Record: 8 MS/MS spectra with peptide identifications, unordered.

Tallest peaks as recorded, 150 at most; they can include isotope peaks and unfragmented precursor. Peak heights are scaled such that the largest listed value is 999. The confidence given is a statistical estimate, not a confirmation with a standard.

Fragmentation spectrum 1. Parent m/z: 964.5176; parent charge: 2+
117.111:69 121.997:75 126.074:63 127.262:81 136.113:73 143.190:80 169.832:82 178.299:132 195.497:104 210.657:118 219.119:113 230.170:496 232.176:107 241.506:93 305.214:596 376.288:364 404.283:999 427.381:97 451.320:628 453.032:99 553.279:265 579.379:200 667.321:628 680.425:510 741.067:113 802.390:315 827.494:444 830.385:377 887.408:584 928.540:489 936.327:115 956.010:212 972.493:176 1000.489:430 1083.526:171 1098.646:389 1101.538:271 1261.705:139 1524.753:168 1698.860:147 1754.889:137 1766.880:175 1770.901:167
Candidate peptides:
#1 [+304.2071]-VC[+45.9877]NYGLTFTQK[+304.2071] - 0.90
What each peak is:
305.214: tag ion
376.288: a1
404.283: b1
451.320: y1
553.279: b2
579.379: y2
667.321: b3
680.425: y3
802.390: a4
827.494: y4
830.385: b4
887.408: b5
928.540: y5
956.010: parent-NH3++
972.493: a6
1000.489: b6
1083.526: b7-H2O
1098.646: y7
1101.538: b7
1261.705: y8
1524.753: y10

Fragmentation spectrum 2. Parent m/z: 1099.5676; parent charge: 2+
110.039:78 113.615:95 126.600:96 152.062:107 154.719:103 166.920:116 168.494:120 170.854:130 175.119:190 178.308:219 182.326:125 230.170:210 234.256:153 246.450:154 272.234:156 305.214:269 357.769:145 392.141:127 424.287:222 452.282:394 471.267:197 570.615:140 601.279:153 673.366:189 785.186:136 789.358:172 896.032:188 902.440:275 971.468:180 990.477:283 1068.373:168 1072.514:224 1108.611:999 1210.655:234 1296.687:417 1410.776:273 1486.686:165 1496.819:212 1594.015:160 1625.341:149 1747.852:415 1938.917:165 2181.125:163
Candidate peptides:
#1 [+304.2071]-FC[+45.9877]TSLSTPPLQTTGPAAR - 0.90
What each peak is:
175.119: y1
305.214: tag ion
424.287: a1
452.282: b1
471.267: y5
601.279: b2
673.366: y7
789.358: b4
902.440: b5
971.468: b6-H2O
1072.514: b7-H2O
1108.611: y11
1296.687: y13

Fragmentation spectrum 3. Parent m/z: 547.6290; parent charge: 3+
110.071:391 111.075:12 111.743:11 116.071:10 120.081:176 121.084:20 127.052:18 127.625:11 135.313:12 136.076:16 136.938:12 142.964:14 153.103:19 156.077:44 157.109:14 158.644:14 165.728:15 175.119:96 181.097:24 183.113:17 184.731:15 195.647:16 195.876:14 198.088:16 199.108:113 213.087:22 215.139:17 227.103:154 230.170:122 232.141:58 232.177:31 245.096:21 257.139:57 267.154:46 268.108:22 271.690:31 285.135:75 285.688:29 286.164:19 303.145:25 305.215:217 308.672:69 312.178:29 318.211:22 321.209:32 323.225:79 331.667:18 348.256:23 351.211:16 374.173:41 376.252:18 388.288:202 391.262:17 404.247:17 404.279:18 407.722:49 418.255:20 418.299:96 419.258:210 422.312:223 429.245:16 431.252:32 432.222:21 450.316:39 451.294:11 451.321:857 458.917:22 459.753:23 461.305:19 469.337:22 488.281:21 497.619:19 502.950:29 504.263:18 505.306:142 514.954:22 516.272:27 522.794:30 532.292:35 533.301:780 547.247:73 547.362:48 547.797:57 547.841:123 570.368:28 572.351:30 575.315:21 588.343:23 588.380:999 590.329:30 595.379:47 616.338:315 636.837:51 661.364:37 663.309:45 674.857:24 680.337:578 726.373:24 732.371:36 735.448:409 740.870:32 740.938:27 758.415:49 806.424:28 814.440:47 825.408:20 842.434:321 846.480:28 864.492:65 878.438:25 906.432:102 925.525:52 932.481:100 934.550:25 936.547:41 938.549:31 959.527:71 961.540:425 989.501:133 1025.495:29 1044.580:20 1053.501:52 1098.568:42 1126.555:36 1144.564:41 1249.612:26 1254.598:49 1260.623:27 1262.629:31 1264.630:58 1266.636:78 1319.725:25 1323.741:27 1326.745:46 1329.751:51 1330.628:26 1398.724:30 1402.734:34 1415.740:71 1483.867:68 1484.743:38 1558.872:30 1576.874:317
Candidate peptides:
#1 (+304.21)-NNM(+15.99)PEFHK(+304.21) - 0.99
Molecular formula: C60[13C]14H115N15[15N]4O20S
Mass error: +0.9 ppm
Explained intensity: 61%
Bond coverage: 7 of 7
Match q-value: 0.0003
Residues whose order the peaks leave open: none
What each peak is:
110.071: imm H
111.075: imm H isotope
120.081: imm F
121.084: imm F isotope
199.108: PE-CO internal
227.103: PE internal
245.096: M(+15.99)P internal
257.139: FH-CO internal
285.135: FH internal
305.215: tag ion
374.173: PEF internal
391.262: a1
419.258: b1
451.321: y1
505.306: a2
516.272: b2-NH3
533.301: b2
570.368: y2-H2O
588.380: y2
616.338: b3-CH4SO
663.309: b3-NH3
680.337: b3
735.448: y3
842.434: b5-CH4SO
846.480: y4-H2O
864.492: y4
878.438: a5
906.432: b5
961.540: y5
989.501: b6-CH4SO
1044.580: y6-CH4SO
1053.501: b6
1126.555: b7-CH4SO

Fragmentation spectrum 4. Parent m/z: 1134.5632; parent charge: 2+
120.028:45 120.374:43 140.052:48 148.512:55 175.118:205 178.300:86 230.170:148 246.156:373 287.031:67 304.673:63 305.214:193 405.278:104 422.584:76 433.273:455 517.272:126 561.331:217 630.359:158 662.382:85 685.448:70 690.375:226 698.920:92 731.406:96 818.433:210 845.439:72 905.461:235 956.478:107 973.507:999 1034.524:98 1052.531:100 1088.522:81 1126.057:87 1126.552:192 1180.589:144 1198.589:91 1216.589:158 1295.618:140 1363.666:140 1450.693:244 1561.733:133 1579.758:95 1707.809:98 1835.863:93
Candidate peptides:
#1 (+304.21)-QQEQSFQDQNTLAAEAR - 0.99
Molecular formula: C88[13C]7H151N27[15N]2O35
Mass error: +0.7 ppm
Explained intensity: 86%
Bond coverage: 14 of 16
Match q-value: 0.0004
Residues whose order the peaks leave open: A13-E15
What each peak is:
175.118: y1
246.156: y2
305.214: tag ion
405.278: a1
433.273: b1
517.272: y5
561.331: b2
630.359: y6
662.382: a3
690.375: b3
731.406: y7
818.433: b4
845.439: y8
905.461: b5
956.478: y9-NH3
973.507: y9
1034.524: b6-H2O
1052.531: b6
1088.522: y10
1126.057: parent-NH3++
1126.552: parent-NH3++ isotope
1180.589: b7
1198.589: y11-H2O
1216.589: y11
1295.618: b8
1363.666: y12
1450.693: y13
1561.733: y14-NH3
1707.809: y15
1835.863: y16

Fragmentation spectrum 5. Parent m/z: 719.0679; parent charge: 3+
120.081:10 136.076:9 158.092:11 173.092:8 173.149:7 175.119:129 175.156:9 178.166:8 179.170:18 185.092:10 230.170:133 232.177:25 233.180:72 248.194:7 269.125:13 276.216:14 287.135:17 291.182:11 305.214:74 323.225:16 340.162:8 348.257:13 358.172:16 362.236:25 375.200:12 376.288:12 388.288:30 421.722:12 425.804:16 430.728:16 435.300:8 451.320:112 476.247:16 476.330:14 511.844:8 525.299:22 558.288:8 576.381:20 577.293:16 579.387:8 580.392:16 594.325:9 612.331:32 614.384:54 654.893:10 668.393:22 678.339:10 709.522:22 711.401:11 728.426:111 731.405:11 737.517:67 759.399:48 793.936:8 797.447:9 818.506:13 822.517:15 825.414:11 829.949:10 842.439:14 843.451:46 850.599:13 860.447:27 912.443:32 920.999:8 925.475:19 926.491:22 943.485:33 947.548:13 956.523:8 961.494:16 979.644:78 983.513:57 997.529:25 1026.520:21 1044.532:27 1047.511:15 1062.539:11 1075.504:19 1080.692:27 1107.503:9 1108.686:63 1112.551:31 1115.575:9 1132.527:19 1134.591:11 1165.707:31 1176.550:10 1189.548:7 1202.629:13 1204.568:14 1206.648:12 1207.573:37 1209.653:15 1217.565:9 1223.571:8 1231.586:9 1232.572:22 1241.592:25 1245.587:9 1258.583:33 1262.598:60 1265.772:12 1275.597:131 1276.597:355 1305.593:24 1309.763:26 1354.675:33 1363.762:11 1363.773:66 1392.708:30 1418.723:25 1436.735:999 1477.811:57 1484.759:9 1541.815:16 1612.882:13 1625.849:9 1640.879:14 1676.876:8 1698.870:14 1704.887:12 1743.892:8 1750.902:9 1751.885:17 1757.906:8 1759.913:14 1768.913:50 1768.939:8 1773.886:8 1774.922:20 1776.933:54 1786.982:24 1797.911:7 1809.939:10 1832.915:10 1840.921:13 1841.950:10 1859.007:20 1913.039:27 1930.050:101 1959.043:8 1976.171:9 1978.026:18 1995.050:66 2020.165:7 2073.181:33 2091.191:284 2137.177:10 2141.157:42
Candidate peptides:
#1 (+304.21)-K(+304.21)LEEGM(+15.99)DNYK(+304.21) - 0.90
Molecular formula: C76[13C]21H158N16[15N]6O29S
Mass error: +0.3 ppm
Explained intensity: 22%
Bond coverage: 9 of 9
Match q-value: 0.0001
Residues whose order the peaks leave open: none
What each peak is:
136.076: imm Y
305.214: tag ion
425.804: b2++
451.320: y1
614.384: y2
709.522: a1
711.401: y3-NH3
728.426: y3
737.517: b1
843.451: y4
850.599: b2
926.491: y5-CH4SO
979.644: b3
983.513: y6-CH4SO
1047.511: y6
1080.692: a4
1108.686: b4
1112.551: y7-CH4SO
1165.707: b5
1176.550: y7
1241.592: y8-CH4SO
1305.593: y8
1354.675: y9-CH4SO
1363.773: b7-CH4SO
1477.811: b8-CH4SO
1541.815: b8
1640.879: b9-CH4SO
1676.876: a9
1704.887: b9

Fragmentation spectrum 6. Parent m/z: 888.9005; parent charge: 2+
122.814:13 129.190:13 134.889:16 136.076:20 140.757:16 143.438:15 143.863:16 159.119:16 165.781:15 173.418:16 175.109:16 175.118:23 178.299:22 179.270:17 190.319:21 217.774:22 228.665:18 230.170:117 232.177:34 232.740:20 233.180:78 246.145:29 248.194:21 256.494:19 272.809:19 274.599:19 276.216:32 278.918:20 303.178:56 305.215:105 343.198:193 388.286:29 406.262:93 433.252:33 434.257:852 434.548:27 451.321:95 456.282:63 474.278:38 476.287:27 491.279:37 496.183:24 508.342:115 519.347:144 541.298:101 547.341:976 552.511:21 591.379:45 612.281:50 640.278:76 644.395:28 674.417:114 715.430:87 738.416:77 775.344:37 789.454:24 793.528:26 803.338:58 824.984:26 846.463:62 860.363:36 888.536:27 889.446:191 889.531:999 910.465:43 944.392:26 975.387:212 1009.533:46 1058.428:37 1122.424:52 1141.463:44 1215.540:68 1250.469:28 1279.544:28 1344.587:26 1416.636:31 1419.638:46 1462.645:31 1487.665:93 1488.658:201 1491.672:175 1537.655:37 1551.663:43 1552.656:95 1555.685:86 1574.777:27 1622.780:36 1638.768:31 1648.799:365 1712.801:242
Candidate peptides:
#1 [+304.2071]-EGC[+45.9877]YGDM[+15.9949]M[+15.9949]GK[+304.2071] - 0.90
What each peak is:
136.076: imm Y
305.215: tag ion
406.262: a1
434.257: b1
451.321: y1
491.279: b2
508.342: y2
591.379: y3-CH4SO
612.281: a3
640.278: b3
738.416: y4-CH4SO
775.344: a4
803.338: b4
860.363: b5
910.465: y6-CH4SO
975.387: b6
1058.428: b7-CH4SO
1122.424: b7
1279.544: y9-CH4SO

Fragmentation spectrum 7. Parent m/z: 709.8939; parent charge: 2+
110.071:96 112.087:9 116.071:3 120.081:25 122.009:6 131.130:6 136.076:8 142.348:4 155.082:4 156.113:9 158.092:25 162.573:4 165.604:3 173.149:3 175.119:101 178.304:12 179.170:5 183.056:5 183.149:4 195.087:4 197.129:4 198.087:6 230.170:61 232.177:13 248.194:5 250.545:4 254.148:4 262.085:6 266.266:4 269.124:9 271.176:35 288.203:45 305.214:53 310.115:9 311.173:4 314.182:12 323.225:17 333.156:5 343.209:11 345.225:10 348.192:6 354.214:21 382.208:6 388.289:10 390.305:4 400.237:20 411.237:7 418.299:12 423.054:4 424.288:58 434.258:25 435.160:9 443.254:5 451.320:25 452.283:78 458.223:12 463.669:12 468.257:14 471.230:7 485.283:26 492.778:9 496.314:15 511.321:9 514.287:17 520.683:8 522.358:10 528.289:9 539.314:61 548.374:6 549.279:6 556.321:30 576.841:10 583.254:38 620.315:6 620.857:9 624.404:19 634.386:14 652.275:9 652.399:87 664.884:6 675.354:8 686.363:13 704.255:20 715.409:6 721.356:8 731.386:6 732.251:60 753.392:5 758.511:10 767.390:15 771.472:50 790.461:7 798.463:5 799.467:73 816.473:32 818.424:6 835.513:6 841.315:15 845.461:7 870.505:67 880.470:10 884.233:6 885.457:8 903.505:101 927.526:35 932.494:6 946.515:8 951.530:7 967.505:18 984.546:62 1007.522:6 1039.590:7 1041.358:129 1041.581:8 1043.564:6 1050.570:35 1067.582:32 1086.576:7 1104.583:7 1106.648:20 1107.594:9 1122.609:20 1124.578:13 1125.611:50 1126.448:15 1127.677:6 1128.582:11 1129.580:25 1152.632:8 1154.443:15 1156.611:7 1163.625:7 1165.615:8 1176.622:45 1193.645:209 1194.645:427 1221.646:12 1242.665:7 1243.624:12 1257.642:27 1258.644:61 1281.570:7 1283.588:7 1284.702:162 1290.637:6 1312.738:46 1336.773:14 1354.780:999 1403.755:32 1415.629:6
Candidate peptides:
#1 (+304.21)-FSLFAGGM(+15.99)LR - 0.99
Molecular formula: C59[13C]7H104N14[15N]2O16S
Mass error: +1.4 ppm
Explained intensity: 26%
Bond coverage: 9 of 9
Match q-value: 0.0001
Residues whose order the peaks leave open: none
What each peak is:
112.087: imm R-NH3
120.081: imm F
158.092: y1-NH3
175.119: y1
262.085: GGM(+15.99) internal
271.176: y2-NH3
288.203: y2
305.214: tag ion
333.156: FAGG internal
348.192: SLF internal
424.288: a1
452.283: b1
485.283: y5-CH4SO
511.321: a2
539.314: b2
549.279: y5
556.321: y6-CH4SO
620.315: y6
624.404: a3
634.386: b3-H2O
652.399: b3
767.390: y7
771.472: a4
799.467: b4
816.473: y8-CH4SO
870.505: b5
880.470: y8
903.505: y9-CH4SO
927.526: b6
967.505: y9
984.546: b7
1067.582: b8-CH4SO

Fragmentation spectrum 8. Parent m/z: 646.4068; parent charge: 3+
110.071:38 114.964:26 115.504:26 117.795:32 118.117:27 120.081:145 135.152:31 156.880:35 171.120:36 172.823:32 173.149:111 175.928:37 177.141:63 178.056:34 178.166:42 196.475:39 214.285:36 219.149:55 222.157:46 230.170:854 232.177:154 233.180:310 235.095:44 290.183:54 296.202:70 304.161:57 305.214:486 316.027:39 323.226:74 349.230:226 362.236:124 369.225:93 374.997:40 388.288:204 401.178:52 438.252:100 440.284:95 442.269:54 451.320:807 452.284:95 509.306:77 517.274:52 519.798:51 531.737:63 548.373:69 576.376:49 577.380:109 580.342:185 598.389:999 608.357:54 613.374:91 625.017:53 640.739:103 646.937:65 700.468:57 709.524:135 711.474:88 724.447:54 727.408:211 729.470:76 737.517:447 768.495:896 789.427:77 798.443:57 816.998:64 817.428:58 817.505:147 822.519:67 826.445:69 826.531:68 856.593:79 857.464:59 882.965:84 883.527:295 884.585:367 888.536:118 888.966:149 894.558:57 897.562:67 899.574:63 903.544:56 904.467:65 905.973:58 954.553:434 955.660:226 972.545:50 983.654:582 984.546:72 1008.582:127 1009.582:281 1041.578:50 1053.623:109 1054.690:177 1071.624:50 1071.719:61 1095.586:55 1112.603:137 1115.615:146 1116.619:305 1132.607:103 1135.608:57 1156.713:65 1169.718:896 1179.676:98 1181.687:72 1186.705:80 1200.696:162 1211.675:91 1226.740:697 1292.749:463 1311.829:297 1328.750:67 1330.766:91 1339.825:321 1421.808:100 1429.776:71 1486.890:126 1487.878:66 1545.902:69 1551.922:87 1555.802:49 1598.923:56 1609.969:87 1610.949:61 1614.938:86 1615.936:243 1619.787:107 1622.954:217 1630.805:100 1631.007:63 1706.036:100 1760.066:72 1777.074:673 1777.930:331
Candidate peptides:
#1 (+304.21)-K(+304.21)FVADGIFK(+304.21) - 0.99
Molecular formula: C74[13C]21H152N14[15N]6O21
Mass error: +0.9 ppm
Explained intensity: 44%
Bond coverage: 8 of 8
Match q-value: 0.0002
Residues whose order the peaks leave open: none
What each peak is:
120.081: imm F
135.152: tag reporter
305.214: tag ion
442.269: y5++
451.320: y1
598.389: y2
709.524: a1
711.474: y3
737.517: b1
768.495: y4
856.593: a2
883.527: y5
884.585: b2
954.553: y6
955.660: a3
983.654: b3
1053.623: y7
1054.690: b4
1169.718: b5
1200.696: y8
1226.740: b6
1311.829: a7
1339.825: b7
1486.890: b8

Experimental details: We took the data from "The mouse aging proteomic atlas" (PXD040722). Species: Mus musculus. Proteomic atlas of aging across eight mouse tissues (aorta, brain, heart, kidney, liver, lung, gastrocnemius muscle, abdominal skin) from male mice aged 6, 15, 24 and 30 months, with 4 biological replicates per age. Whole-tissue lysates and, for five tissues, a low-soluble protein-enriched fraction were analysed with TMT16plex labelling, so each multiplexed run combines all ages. Protein digestion was performed with trypsin. Mass spectrometer: Orbitrap Fusion Lumos.